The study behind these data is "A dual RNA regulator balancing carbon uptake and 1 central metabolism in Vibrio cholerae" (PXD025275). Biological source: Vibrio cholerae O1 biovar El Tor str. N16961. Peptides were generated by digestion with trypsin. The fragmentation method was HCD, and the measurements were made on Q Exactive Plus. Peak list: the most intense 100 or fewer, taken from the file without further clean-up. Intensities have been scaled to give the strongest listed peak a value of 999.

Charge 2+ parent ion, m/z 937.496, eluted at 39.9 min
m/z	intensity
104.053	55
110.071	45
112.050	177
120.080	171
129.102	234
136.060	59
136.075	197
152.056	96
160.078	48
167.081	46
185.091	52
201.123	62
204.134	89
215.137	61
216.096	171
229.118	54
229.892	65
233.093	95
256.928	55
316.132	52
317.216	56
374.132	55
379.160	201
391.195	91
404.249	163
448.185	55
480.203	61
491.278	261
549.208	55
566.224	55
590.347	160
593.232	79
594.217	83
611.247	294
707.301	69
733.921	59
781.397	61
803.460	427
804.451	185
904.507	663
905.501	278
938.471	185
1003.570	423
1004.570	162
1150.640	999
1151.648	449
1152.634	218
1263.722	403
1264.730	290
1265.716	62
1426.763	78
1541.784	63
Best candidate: MTTNYIFVTGGVVSSLGK
Probability: 0.90
Theoretical neutral mass: 1872.9655 Da | Bonds covered: 12 of 17 | Source protein: CTP synthase (pyrG, Q9KPC4) | Taxon: Vibrio cholerae | Neutral mass: 1872.977 Da | Stretches of unproven order: M1-T2, T3-N4, G10-V12, G17-K18
Fragment matches: y12 = 1150.64, y10 = 904.51, y12 iso1 = 1151.65, y9 = 803.46, y11 = 1003.57, y13 = 1263.72, b5 = 611.25, y13 iso1 = 1264.73, y5 = 491.28, y1-H2O = 129.10, internal TNY = 379.16, immonium Y = 136.08, immonium F = 120.08, internal TN = 216.10, y4 = 404.25, y11 iso1 = 1004.57, y6 = 590.35, b2 = 233.09, internal NYI = 391.20, y2 = 204.13, b5-NH3 = 594.22, b5-H2O = 593.23, y14 = 1426.76, b6-NH3 = 707.30, internal VT = 201.12, internal TTNY = 480.20, y3 = 317.22, immonium M = 104.05, b4 = 448.19, b3-H2O = 316.13